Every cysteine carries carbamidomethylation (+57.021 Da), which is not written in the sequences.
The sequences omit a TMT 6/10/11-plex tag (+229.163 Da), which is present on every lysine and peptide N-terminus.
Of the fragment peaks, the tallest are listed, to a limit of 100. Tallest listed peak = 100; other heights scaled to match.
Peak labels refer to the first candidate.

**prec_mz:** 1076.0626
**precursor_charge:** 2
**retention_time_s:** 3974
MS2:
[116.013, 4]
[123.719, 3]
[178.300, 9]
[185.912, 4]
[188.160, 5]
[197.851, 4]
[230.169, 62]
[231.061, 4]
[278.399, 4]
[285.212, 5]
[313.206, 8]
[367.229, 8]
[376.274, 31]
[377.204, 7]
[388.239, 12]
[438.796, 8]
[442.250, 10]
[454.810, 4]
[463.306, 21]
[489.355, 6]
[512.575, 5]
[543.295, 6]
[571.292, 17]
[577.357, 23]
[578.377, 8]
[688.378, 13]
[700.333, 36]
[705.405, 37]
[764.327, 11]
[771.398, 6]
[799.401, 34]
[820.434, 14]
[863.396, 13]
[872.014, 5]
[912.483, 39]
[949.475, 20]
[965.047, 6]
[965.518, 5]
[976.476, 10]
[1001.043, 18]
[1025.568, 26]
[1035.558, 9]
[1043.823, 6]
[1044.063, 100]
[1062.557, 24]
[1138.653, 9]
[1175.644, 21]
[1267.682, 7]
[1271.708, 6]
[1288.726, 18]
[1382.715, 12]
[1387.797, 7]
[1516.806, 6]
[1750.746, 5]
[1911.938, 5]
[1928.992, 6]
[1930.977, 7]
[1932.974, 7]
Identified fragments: y1 = 376.274, y2 = 463.306, y4 = 705.405, y5 = 820.434, y6 = 949.475, y7 = 1062.557, y8 = 1175.644, y9 = 1288.726, y10 = 1387.797, b1 = 377.204, b4 = 764.327, b5 = 863.396, b6 = 976.476, y4-NH3 = 688.378, y9-NH3 = 1271.708, b2-CH4SO = 442.250, b3-CH4SO = 571.292, b4-CH4SO = 700.333, b5-CH4SO = 799.401, b6-CH4SO = 912.483, b7-CH4SO = 1025.568, b8-CH4SO = 1138.653, b10-CH4SO = 1382.715, precursor-CH4SO^2 = 1044.063, intact tag = 230.169
Candidate peptides:
  M[+15.9949]EEEVLLLEDQNSK	0.99
Monoisotopic mass: 2150.1182 Da; Mass error: -3.5 ppm; Explained intensity: 72%; Cleavages seen: 10 of 13; Species: Mus musculus; Neutral mass: 2150.111 Da

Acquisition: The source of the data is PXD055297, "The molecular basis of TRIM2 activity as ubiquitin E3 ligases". The study's record names Homo sapiens and Mus musculus. Recorded for this sample: method: TMT isobaric labelling, high pH reversed-phase fractionation, nanoLC-MS/MS DDA; fraction: fraction 7. The proteins underwent trypsin digestion. Precursors were fragmented using HCD.